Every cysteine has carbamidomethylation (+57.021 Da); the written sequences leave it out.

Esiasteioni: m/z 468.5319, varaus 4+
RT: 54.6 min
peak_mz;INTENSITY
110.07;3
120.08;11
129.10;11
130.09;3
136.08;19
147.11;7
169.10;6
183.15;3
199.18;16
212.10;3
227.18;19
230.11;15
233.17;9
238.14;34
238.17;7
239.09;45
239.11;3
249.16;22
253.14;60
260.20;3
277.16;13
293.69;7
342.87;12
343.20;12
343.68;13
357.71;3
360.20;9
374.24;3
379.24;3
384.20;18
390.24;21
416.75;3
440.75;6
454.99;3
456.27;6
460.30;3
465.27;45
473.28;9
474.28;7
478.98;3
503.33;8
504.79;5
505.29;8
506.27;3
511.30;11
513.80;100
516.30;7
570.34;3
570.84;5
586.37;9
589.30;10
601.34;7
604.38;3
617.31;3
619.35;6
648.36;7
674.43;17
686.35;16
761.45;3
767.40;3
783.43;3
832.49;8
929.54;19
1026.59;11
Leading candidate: IIYITQLPPALHHNLK
Confidence: confident, 99%
Formula: C89H143N23O21 | Calculated monoisotopic mass: 1870.0829 Da | Mass error: +8.3 ppm | Matched intensity: 57% | Source protein: Serine/threonine-protein kinase Nek10 (NEK10, Q6ZWH5) | Taxon: Homo sapiens | Neutral mass: 1870.098 Da | Order taken from the database: none
Fragment ions: 110.07 = Imm-H, 129.10 = y(1)-18, 130.09 = y(1)-17, 136.08 = Imm-Y, 147.11 = y(1), 169.10 = internal PA, 199.18 = a(2), 212.10 = internal TQ-18, 227.18 = b(2), 230.11 = internal TQ, 249.16 = internal IY-28, 260.20 = y(2), 277.16 = internal IY, 342.87 = y(9)^3+, 343.20 = internal ITQ, 374.24 = y(3), 379.24 = internal LPPA, 390.24 = b(3), 416.75 = y(7)^2+, 465.27 = y(8)^2+, 503.33 = b(4), 505.29 = y(9)-17^2+, 506.27 = internal YITQ, 511.30 = y(4), 513.80 = y(9)^2+, 516.30 = internal PPALH, 570.34 = y(10)^2+, 586.37 = b(5)-18, 604.38 = b(5), 648.36 = y(5), 761.45 = y(6), 832.49 = y(7), 929.54 = y(8), 1026.59 = y(9)

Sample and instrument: Organism of origin: Homo sapiens. Proteolysis: trypsin. The peptide ions were fragmented by HCD.